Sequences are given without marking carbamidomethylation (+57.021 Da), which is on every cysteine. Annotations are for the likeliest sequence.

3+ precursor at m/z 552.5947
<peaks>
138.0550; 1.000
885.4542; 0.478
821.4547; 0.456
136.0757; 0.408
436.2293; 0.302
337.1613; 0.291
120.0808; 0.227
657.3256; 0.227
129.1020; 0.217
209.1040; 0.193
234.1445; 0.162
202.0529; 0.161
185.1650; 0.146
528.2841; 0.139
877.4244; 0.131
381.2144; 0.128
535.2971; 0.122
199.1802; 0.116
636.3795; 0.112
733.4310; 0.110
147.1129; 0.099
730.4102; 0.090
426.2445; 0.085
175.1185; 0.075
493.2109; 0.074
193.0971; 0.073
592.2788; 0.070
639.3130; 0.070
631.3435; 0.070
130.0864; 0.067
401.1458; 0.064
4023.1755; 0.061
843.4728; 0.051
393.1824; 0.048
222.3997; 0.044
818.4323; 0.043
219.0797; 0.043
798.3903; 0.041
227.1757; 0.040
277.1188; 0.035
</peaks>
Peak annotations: imm. Y at 136.0757, b4 at 436.2293, b3 at 337.1613, imm. F at 120.0808, y5 at 657.3256, y1-H2O at 129.1020, b2 at 209.1040, y2 at 234.1445, y4 at 528.2841, y7 at 877.4244, y3 at 381.2144, b5 at 535.2971, y1 at 147.1129, y5-H2O at 639.3130, y1-NH3 at 130.0864, int. EF at 277.1188
Peptide matches:
1. AHQVVEDGYEFFSK 99%
Chemical formula: C76H106N18O24 | Precursor mass error: -0.3 ppm | Share of listed intensity explained: 44% | Cleavages seen: 10 of 13 | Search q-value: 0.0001 | Measured neutral mass: 1654.762 Da | Order not fixed by the main ion series: A1-H2, E6-D7, G8-Y9

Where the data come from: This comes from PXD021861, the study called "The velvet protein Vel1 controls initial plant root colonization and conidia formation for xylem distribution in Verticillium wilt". Species: Verticillium dahliae JR2. The proteins were cleaved with trypsin. Run on Q Exactive HF. Fragment m/z values are singly charged equivalents where a charge could be assigned, and as recorded otherwise.